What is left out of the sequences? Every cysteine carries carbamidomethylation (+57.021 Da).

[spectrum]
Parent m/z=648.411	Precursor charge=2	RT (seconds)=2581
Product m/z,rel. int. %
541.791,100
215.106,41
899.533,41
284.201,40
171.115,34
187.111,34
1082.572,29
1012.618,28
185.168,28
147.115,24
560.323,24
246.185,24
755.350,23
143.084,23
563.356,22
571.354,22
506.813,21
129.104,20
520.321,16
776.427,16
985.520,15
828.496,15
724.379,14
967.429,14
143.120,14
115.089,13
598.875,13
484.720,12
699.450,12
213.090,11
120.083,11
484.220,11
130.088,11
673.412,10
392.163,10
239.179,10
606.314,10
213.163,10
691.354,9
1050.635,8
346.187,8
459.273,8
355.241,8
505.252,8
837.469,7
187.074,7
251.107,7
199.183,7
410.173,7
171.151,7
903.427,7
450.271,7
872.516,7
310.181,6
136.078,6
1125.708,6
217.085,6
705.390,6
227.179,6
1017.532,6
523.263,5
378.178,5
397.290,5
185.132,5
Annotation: 147.115 = y(1) | 246.185 = y(2) | 571.354 = y(5) | 699.450 = y(6) | 828.496 = y(7) | 899.533 = y(8) | 450.271 = y(8)^2 | 1012.618 = y(9) | 506.813 = y(9)^2 | 1125.708 = y(10) | 563.356 = y(10)^2 | 598.875 = y(11)^2 | 171.115 = b(2) | 284.201 = b(3) | 397.290 = b(4) | 1050.635 = b(10) | 129.104 = y(1)-18 | 130.088 = y(1)-17 | 143.120 = a(2)
Proposed sequence: VAILAEKPVEVK (0.99)
Modified residues: none | Elemental formula: C60H106N14O17 | Cleavages seen: 9 of 11 | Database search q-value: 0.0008 | From protein: UDP-N-acetylmuramoyl-L-alanyl-D-glutamate--2,6-diaminopimelate ligase (murE, A0A1D2LWG4) | Organism: Brochothrix thermosphacta | Observed mass: 1294.807 Da

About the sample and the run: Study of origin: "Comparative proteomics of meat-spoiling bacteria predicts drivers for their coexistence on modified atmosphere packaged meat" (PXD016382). Conditions of this sample: material: bacterial cells; medium: meat simulation medium; time: exponential growth phase. The proteins were cleaved with trypsin. Acquired on Q Exactive HF-X with HCD.